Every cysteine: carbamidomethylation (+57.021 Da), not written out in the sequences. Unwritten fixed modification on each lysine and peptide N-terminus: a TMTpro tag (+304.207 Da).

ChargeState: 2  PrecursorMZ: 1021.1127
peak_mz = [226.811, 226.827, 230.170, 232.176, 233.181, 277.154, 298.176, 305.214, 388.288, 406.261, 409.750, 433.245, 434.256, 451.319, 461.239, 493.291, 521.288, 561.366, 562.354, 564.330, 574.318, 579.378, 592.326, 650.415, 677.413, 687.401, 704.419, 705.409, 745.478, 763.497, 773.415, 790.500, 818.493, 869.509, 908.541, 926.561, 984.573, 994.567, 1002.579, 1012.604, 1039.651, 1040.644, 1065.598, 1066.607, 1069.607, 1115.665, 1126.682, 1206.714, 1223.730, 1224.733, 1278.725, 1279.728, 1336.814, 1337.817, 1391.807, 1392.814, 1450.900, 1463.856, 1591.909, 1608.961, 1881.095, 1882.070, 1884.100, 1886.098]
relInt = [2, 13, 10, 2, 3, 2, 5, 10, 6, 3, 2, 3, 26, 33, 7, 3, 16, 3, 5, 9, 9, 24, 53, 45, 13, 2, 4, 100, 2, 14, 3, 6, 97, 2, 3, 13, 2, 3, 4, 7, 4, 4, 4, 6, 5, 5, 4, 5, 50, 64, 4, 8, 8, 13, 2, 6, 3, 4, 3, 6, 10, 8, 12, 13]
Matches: {"ESAIIPSLYIAQK": 0.99}
Modifications: only the fixed ones
Bonds covered: 12 of 12
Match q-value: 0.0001
Source protein: NADH dehydrogenase I chain E (nuoE, Q6MIR6)
Protein positions: 25-37
What each peak is: 451.319 (y1+) | 579.378 (y2+) | 650.415 (y3+) | 763.497 (y4+) | 926.561 (y5+) | 1039.651 (y6+) | 1126.682 (y7+) | 1223.730 (y8+) | 1336.814 (y9+) | 434.256 (b1+) | 521.288 (b2+) | 592.326 (b3+) | 705.409 (b4+) | 818.493 (b5+) | 1002.579 (b7+) | 1115.665 (b8+) | 1278.725 (b9+) | 1391.807 (b10+) | 561.366 (y2-H2O+) | 562.354 (y2-NH3+) | 1206.714 (y8-NH3+) | 574.318 (b3-H2O+) | 687.401 (b4-H2O+) | 984.573 (b7-H2O+) | 406.261 (a1+) | 493.291 (a2+) | 564.330 (a3+) | 677.413 (a4+) | 790.500 (a5+) | 1012.604 (precursor-NH3++) | 277.154 (internal-LY) | 298.176 (internal-IPS) | 461.239 (internal-PSLY) | 305.214 (intact tag) | 1224.733 (y8+ 13C) | 1337.817 (y9+ 13C)

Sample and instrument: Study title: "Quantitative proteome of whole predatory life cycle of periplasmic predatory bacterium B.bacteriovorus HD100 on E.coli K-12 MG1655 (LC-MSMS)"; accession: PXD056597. The biological material was derived from Bdellovibrio bacteriovorus HD100. Experimental condition: strain: HD100 and K-12 MG1655; material: cell pellet; genotype: wild type; medium: Ca/HEPES buffer. Protease: trypsin. For these measurements the instrument was Orbitrap Fusion Lumos.